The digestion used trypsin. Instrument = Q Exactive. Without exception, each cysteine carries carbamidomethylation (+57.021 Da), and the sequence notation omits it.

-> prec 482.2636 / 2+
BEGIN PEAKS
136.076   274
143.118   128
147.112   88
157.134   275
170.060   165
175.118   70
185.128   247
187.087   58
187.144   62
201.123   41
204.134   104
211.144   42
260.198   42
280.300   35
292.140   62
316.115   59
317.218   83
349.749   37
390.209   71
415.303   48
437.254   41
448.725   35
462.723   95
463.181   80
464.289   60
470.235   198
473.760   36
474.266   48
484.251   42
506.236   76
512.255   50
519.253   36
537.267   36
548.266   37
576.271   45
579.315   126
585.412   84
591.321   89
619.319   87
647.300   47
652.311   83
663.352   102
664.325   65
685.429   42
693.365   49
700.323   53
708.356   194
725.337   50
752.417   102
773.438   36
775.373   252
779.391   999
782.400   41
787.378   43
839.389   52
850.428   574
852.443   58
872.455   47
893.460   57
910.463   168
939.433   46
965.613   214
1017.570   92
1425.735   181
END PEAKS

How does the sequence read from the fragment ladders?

Taking the precursor at m/z 482.2636 with its charge of 2+, we get a neutral mass of 962.513 Da.

y series (read from the C-terminus; start 19.018, water plus a proton):
y1 147.112: +128.094 = K
y2 204.134: +57.022 = G
y3 317.218: +113.084 = L/I
y4 464.289: +147.071 = F
y5 579.315: +115.026 = D
y6 708.356: +129.041 = E
y7 779.391: +71.035 = A
y8 850.428: +71.037 = A
End of the y ladder to MH+: 113.09 = L/I

b ladder from the N-terminus, baseline proton = 1.007:
b2 185.128: +184.121 = a gap (could be A + L/I, in either order)
b? 647.300: +462.172 = an unassigned stretch
MH+ less water exceeds the last b ion by 298.21, corresponding to an unassigned stretch

Spectrum assigned to LAAEDFIGK (calc. 962.507 Da). The steps do not tell L from I, so the letters chosen there are not shown by the ladders.

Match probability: 90%
Fragment ions:
  147.112 y1
  204.134 y2
  317.218 y3
  464.289 y4
  579.315 y5
  708.356 y6
  779.391 y7
  850.428 y8
  185.128 b2
  647.300 b6
  157.134 a2
  316.115 internal AED
  463.181 internal AEDF